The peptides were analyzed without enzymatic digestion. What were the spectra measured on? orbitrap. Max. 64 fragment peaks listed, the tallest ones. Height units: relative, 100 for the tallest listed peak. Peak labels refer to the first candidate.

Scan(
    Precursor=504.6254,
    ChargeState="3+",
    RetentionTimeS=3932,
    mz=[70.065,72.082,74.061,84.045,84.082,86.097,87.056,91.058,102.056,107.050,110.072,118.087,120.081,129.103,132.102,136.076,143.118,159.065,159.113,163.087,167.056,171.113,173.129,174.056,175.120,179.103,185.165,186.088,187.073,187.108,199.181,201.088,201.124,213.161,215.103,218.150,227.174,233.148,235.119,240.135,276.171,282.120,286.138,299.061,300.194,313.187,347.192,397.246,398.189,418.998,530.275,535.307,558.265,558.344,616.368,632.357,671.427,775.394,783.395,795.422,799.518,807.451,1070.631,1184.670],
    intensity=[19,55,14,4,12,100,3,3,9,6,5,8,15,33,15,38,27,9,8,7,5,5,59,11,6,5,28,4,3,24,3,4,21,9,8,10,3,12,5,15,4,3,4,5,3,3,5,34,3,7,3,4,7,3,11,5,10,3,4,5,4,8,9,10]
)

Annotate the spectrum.
72.082  immonium V
84.045  immonium E-18
84.082  immonium K-17
86.097  immonium L/I
87.056  immonium N
102.056  immonium E
175.120  y1
187.108  a2
215.103  b2
300.194  a3
558.344  y5
632.357  b12-17(2+)
671.427  y6
799.518  y7
1070.631  y10
1184.670  y11

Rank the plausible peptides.
DVINAAEKLQVVGR, 95%

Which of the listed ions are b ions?
b2.

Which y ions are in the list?
y1, y5, y6, y7, y10 and y11.